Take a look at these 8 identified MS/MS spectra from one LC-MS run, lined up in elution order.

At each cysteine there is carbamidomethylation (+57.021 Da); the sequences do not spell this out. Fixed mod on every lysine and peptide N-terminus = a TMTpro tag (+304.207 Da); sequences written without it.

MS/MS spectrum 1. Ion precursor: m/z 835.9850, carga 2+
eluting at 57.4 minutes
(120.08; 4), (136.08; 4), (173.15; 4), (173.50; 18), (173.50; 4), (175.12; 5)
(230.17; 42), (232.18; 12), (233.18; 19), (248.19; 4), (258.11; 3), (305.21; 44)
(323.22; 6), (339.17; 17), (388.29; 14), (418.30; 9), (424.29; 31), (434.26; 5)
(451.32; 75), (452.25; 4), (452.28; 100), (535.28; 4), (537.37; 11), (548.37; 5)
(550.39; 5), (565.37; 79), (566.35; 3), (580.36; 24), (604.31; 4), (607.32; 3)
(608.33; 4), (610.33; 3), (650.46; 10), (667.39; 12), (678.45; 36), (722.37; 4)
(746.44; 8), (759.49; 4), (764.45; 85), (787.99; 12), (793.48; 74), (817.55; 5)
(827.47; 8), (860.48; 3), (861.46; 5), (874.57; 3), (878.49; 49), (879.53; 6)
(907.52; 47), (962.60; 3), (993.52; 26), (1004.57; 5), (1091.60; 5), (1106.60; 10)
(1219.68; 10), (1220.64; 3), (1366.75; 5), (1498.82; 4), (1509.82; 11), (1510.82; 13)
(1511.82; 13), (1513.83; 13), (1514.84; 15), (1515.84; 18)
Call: FLIDNPSEK, 0.99
Fragment ions: y1 = 451.32, y2 = 580.36, y3 = 667.39, y4 = 764.45, y5 = 878.49, y6 = 993.52, y7 = 1106.60, y8 = 1219.68, b1 = 452.28, b2 = 565.37, b3 = 678.45, b4 = 793.48, b5 = 907.52, b6 = 1004.57, b7 = 1091.60, b8 = 1220.64, y4-H2O = 746.44, y5-H2O = 860.48, y5-NH3 = 861.46, a1 = 424.29, a2 = 537.37, a3 = 650.46, a5 = 879.53, precursor-NH3++ = 827.47, F immonium = 120.08, cleaved tag = 305.21

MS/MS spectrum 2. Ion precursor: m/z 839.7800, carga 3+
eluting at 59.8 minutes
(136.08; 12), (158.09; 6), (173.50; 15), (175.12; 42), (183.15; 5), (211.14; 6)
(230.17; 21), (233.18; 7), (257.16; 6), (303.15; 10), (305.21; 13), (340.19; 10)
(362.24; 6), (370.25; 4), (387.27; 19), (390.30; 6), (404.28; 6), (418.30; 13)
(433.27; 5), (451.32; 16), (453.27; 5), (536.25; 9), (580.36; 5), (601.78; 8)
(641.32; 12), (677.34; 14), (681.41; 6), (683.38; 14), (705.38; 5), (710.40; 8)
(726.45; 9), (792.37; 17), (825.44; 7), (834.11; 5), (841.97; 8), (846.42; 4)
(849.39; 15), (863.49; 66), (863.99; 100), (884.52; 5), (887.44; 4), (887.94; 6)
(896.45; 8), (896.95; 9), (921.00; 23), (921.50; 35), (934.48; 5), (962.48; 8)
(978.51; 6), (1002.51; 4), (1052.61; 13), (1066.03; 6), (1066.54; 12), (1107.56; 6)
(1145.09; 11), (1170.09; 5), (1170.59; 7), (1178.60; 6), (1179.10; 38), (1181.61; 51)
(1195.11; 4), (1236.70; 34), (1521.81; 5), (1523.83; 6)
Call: GAEDDGIYRPSPAGTPLELVR, 0.99
Fragment ions: y1 = 175.12, y3 = 387.27, y6 = 726.45, y8 = 884.52, y10 = 1052.61, y12 = 1236.70, y16++ = 863.49, y17++ = 921.00, y18++ = 978.51, b1 = 362.24, b2 = 433.27, b4 = 677.34, b5 = 792.37, b6 = 849.39, b7 = 962.48, b9++ = 641.32, b15++ = 896.45, b18++ = 1066.03, y1-NH3 = 158.09, y2-NH3 = 257.16, y3-NH3 = 370.25, b15-H2O++ = 887.44, b15-NH3++ = 887.94, a7 = 934.48, precursor-NH3+++ = 834.11, internal PL-CO = 183.15, internal PL = 211.14, internal PLE = 340.19, internal PLEL = 453.27, Y immonium = 136.08, cleaved tag = 305.21, y16++ 13C = 863.99, b15++ 13C = 896.95, y17++ 13C = 921.50, b18++ 13C = 1066.54

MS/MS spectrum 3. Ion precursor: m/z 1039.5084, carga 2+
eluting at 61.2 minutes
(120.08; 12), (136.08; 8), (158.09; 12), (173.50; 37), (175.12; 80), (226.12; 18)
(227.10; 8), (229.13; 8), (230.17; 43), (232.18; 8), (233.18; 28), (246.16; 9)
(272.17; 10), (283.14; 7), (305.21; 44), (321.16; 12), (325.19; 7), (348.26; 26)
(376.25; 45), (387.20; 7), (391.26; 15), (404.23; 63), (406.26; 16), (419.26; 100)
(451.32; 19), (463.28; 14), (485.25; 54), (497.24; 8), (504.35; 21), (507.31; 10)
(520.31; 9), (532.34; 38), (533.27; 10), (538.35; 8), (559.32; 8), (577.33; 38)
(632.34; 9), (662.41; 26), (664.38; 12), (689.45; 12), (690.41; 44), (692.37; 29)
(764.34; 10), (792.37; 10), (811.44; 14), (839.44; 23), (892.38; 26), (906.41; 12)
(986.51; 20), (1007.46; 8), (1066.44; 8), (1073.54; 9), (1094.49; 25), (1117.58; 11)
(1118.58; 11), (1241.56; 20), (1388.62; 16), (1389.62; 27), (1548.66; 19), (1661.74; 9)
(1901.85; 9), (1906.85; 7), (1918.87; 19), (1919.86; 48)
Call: ASGGLPQVGDEYDFYR, 0.99
Fragment ions: y1 = 175.12, y3 = 485.25, y6 = 892.38, y11 = 1388.62, b1 = 376.25, b2 = 463.28, b3 = 520.31, b4 = 577.33, b5 = 690.41, y1-NH3 = 158.09, y2-NH3 = 321.16, b4-H2O = 559.32, a1 = 348.26, a5 = 662.41, internal PQV = 325.19, internal PQVGD = 497.24, F immonium = 120.08, Y immonium = 136.08, cleaved tag = 305.21

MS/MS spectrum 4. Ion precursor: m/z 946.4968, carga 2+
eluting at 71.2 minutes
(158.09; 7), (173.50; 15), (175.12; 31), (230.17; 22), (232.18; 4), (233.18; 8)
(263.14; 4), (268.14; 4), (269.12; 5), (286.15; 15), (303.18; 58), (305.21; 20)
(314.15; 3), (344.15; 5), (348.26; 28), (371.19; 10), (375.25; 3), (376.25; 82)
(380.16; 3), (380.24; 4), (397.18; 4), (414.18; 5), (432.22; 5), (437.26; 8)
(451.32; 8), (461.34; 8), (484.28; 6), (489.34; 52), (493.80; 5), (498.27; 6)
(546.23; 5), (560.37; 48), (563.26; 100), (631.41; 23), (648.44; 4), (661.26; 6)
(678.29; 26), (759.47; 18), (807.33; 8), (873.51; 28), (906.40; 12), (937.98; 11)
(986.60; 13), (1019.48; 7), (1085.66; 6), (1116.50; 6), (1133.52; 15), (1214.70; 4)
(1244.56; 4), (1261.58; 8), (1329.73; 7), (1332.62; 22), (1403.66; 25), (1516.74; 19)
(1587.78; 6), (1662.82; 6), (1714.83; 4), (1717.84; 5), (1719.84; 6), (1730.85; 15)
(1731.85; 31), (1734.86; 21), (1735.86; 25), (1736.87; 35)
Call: ALAAQNIVEDMEQR, 0.99
Fragment ions: y1 = 175.12, y2 = 303.18, y3 = 432.22, y4 = 563.26, y5 = 678.29, y6 = 807.33, y7 = 906.40, y8 = 1019.48, y9 = 1133.52, y10 = 1261.58, y11 = 1332.62, y12 = 1403.66, y13 = 1516.74, b1 = 376.25, b2 = 489.34, b3 = 560.37, b4 = 631.41, b5 = 759.47, b6 = 873.51, b7 = 986.60, b8 = 1085.66, b9 = 1214.70, b10 = 1329.73, y1-NH3 = 158.09, y2-NH3 = 286.15, y4-NH3 = 546.23, y5-NH3 = 661.26, y9-NH3 = 1116.50, y10-NH3 = 1244.56, a1 = 348.26, a2 = 461.34, precursor-NH3++ = 937.98, internal AQN = 314.15, internal VED = 344.15, cleaved tag = 305.21

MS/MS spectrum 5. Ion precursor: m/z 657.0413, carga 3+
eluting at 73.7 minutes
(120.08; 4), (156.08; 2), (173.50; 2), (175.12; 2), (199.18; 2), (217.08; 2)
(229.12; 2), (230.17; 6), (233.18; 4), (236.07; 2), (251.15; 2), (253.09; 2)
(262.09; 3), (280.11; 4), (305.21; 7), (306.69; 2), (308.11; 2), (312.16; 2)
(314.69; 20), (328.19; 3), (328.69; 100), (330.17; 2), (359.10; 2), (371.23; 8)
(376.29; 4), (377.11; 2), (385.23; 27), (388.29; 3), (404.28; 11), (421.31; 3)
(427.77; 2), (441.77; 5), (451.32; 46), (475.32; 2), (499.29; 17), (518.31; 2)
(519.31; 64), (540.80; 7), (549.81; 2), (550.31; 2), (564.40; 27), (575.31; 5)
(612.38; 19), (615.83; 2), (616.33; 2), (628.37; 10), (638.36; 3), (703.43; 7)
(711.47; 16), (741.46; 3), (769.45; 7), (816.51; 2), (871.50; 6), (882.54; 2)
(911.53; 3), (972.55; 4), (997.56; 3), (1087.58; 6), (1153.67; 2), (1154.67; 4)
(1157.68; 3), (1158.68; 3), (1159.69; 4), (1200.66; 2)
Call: VDHIIDTCFLK, 0.99
Fragment ions: y1 = 451.32, y2 = 564.40, y3 = 711.47, y4 = 871.50, y5 = 972.55, y6 = 1087.58, y7 = 1200.66, b1 = 404.28, b2 = 519.31, b3++ = 328.69, b4 = 769.45, b4++ = 385.23, b5 = 882.54, b5++ = 441.77, b6 = 997.56, b6++ = 499.29, b7++ = 549.81, b3-H2O = 638.36, b7-H2O++ = 540.80, a1 = 376.29, a3 = 628.37, a4 = 741.46, internal DT = 217.08, internal ID = 229.12, internal HI = 251.15, internal DH = 253.09, internal TC = 262.09, internal CF-CO = 280.11, internal CF = 308.11, internal IDT-H2O = 312.16, internal IDT = 330.17, internal DTC-H2O = 359.10, internal DTC = 377.11, F immonium = 120.08, cleaved tag = 305.21, b7++ 13C = 550.31

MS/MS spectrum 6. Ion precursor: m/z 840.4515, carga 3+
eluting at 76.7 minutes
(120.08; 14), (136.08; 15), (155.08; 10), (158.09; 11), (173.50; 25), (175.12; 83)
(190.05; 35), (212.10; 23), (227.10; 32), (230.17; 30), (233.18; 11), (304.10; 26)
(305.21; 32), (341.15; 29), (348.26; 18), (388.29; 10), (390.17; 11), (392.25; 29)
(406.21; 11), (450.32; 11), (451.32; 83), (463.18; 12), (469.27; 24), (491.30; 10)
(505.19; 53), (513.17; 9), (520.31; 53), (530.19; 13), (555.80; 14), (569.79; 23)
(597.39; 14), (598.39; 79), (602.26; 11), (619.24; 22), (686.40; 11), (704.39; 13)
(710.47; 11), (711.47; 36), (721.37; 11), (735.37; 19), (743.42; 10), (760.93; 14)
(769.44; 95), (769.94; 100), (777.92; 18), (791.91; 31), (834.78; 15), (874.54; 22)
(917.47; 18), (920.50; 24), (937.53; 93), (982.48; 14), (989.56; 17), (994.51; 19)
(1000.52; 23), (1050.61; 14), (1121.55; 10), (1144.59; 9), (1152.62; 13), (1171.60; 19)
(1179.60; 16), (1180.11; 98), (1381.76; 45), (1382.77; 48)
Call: SQPSYDRPSFLPPGPGLMLR, 0.99
Fragment ions: y1 = 175.12, y6 = 686.40, y7 = 743.42, y9 = 937.53, y9++ = 469.27, y10 = 1050.61, y13 = 1381.76, y14++ = 769.44, y18++ = 1000.52, b1 = 392.25, b2 = 520.31, b4 = 704.39, b6 = 982.48, b7++ = 569.79, b10++ = 735.37, b11++ = 791.91, b14++ = 917.47, b16++ = 994.51, y1-NH3 = 158.09, y9-NH3 = 920.50, y14-NH3++ = 760.93, b7-NH3 = 1121.55, precursor-NH3+++ = 834.78, internal PG = 155.08, internal GPG = 212.10, internal PPGPG = 406.21, internal PSYD = 463.18, F immonium = 120.08, Y immonium = 136.08, cleaved tag = 305.21, y14++ 13C = 769.94, y13 13C = 1382.77

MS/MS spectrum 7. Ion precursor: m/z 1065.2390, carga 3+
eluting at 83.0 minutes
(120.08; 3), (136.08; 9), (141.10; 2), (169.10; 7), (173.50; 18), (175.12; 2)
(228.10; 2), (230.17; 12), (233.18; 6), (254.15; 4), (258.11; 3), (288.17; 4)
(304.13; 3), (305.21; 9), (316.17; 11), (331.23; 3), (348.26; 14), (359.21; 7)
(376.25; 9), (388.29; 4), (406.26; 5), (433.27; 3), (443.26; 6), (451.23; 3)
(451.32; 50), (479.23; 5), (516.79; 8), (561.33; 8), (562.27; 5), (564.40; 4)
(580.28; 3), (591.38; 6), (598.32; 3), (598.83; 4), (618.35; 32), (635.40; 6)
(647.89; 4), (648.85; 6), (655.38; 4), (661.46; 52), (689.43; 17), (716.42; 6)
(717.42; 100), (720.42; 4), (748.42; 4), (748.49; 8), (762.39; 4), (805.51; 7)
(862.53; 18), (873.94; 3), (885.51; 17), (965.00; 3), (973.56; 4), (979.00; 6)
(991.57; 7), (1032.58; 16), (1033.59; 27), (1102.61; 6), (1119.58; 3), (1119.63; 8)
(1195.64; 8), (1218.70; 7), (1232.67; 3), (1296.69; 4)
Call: AGGAGVPAFYTSTGYGTLVQEGGSPIK, 0.99
Fragment ions: y1 = 451.32, y2 = 564.40, y3 = 661.46, y3++ = 331.23, y4 = 748.49, y5 = 805.51, y6 = 862.53, y7 = 991.57, y8 = 1119.63, y9 = 1218.70, b1 = 376.25, b2 = 433.27, b4 = 561.33, b5 = 618.35, b6 = 717.42, b8 = 885.51, b9 = 1032.58, b10 = 1195.64, b11 = 1296.69, y7-H2O = 973.56, y8-NH3 = 1102.61, a1 = 348.26, a6 = 689.43, internal PA-CO = 141.10, internal PA = 169.10, internal GVP = 254.15, internal QE = 258.11, internal PAF = 316.17, internal PAFY = 479.23, internal PAFYT = 580.28, F immonium = 120.08, Y immonium = 136.08, cleaved tag = 305.21

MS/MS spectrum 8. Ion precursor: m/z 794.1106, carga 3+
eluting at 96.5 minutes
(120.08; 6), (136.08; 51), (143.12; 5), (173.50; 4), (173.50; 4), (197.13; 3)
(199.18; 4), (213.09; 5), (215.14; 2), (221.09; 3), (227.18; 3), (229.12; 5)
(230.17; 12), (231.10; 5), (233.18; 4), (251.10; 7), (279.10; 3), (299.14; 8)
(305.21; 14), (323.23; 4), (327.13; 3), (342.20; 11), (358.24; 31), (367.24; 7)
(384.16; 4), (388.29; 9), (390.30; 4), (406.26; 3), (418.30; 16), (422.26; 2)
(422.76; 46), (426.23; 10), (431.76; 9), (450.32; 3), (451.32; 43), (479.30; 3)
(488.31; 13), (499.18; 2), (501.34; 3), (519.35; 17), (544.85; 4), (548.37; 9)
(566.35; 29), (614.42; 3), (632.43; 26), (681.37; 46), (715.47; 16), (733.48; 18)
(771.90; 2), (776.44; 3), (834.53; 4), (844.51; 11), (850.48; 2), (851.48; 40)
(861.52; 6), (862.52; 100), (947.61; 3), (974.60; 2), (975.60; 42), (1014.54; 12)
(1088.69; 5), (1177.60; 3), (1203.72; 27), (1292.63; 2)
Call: LTLTELIDYYGIDDK, 0.99
Fragment ions: y1 = 451.32, y2 = 566.35, y3 = 681.37, y5 = 851.48, y6 = 1014.54, y7 = 1177.60, y8 = 1292.63, b1 = 418.30, b2 = 519.35, b3 = 632.43, b4 = 733.48, b5 = 862.52, b6 = 975.60, b7 = 1088.69, b8 = 1203.72, y4-H2O = 776.44, b2-H2O = 501.34, b3-H2O = 614.42, b4-H2O = 715.47, b5-H2O = 844.51, a1 = 390.30, a5 = 834.53, a6 = 947.61, internal TL-H2O = 197.13, internal LI-CO = 199.18, internal TE-H2O = 213.09, internal TL = 215.14, internal YG = 221.09, internal LI = 227.18, internal ID = 229.12, internal TE = 231.10, internal DY-CO = 251.10, internal DY = 279.10, internal YY-CO = 299.14, internal YY = 327.13, internal LID = 342.20, internal YYG = 384.16, internal DYYG = 499.18, Y immonium = 136.08, cleaved tag = 305.21

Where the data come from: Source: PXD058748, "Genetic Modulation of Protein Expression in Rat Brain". Sampled organism(s): Rattus norvegicus. The sample: material: whole brain. Digestion protease: trypsin. Fragmentation by HCD; spectra measured on Orbitrap Fusion.